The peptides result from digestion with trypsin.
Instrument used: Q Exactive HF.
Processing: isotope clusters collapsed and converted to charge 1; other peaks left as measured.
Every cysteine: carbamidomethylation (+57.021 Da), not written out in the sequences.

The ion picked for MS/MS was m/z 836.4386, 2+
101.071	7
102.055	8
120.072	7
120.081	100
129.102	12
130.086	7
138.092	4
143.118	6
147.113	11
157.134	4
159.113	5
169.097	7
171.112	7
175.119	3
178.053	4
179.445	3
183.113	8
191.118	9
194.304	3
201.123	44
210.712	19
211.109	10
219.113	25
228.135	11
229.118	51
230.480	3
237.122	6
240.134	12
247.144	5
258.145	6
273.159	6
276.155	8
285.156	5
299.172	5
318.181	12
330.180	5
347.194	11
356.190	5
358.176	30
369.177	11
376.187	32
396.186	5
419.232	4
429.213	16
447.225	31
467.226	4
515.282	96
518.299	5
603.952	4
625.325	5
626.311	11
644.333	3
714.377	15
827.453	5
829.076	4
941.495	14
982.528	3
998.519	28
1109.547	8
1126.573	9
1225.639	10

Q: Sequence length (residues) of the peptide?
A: 16 residues.

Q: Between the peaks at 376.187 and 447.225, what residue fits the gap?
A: Taking the difference yields 71.038, in agreement with alanine (A), residue mass 71.037.

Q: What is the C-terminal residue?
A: K = lysine.

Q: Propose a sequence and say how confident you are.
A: EVFAVQGNLAQPAAEK, very strong, 99%

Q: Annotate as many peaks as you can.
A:
  101.071 immonium Q
  102.055 a1
  120.081 immonium F
  129.102 y1-18
  130.086 y1-17
  143.118 int(AV-28)
  147.113 y1
  169.097 int(PA)
  171.112 int(AV)
  191.118 int(FA-28)
  201.123 a2
  211.109 b2-18
  219.113 int(FA)
  228.135 int(VQ)
  229.118 b2
  240.134 int(PAA)
  247.144 int(VF)
  258.145 y2-18
  276.155 y2
  285.156 int(VQG)
  299.172 int(AVQ)
  318.181 int(VFA)
  347.194 y3
  356.190 int(AVQG)
  358.176 b3-18
  369.177 int(PAAE)
  376.187 b3
  429.213 b4-18
  447.225 b4
  515.282 y5
  625.325 y6-18
  626.311 y6-17
  714.377 y7
  827.453 y8
  941.495 y9
  998.519 y10
  1109.547 y11-17
  1126.573 y11
  1225.639 y12

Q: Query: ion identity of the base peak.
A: At m/z 120.081 the ion is immonium F, which denotes the immonium ion of phenylalanine.

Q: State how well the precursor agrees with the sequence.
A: Compared with the calculated m/z (836.4387), the error amounts to -0.1 ppm.

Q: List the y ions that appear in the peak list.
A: y1, y2, y3, y5, y7, y8, y9, y10, y11 and y12.

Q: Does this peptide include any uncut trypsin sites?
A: No missed cleavages.